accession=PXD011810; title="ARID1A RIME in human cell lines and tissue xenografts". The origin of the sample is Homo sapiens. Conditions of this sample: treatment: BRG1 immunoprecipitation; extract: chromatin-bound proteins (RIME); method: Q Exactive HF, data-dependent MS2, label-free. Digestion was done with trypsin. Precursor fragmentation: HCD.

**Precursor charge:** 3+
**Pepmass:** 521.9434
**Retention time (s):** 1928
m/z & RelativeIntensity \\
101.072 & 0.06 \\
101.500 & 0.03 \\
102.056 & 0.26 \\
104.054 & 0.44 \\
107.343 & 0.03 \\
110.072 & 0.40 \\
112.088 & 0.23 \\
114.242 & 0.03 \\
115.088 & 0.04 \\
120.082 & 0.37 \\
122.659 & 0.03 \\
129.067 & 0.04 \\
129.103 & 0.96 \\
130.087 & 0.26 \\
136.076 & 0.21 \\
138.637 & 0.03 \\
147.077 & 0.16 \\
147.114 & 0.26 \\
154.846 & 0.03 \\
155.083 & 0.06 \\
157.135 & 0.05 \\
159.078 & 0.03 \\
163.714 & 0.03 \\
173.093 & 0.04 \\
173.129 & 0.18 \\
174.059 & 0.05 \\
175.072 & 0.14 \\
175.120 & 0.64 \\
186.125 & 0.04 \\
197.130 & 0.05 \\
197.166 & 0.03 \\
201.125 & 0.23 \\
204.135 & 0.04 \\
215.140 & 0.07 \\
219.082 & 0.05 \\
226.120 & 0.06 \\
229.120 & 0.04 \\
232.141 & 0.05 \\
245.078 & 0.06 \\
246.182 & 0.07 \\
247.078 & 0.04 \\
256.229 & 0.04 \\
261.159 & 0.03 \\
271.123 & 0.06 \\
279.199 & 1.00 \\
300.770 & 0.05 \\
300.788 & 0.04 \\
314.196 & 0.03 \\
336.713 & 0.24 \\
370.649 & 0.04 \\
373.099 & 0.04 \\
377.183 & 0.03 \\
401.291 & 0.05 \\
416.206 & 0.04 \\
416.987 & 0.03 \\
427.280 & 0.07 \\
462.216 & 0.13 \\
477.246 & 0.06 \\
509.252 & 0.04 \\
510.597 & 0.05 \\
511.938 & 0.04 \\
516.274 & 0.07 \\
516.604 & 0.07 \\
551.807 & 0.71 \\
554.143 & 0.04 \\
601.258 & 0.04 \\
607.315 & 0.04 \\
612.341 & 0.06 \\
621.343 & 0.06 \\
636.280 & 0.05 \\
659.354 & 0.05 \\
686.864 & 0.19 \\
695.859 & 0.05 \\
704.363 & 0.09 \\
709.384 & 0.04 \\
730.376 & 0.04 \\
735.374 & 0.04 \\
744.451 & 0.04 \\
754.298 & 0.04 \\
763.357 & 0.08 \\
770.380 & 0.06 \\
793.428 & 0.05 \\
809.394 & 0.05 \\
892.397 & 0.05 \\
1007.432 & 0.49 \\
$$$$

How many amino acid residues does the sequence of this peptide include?
13 amino acid residues.

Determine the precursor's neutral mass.
Take the m/z, subtract 1.00728, multiply what remains by 3, and you get 1562.808 Da.

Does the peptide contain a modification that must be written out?
Modifications to report: none.

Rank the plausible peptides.
SSMRPGFEDIIRR
Posterior probability: 99%
Close rivals: none found

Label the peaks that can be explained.
175.120: y1, 279.199: y4^2+, 336.713: y5^2+, 551.807: y9^2+, 175.072: b2, 462.216: b4, 763.357: b7, 892.397: b8, 1007.432: b9, 314.196: y2-NH3, 427.280: y3-NH3, 621.343: y10-NH3^2+, 686.864: y11-NH3^2+, 730.376: y12-NH3^2+, 147.077: a2, 155.083: PG internal, 201.125: DI-CO internal, 219.082: SM internal, 229.120: DI internal, 245.078: ED internal, 102.056: imm E, 104.054: imm M, 112.088: imm R-NH3, 120.082: imm F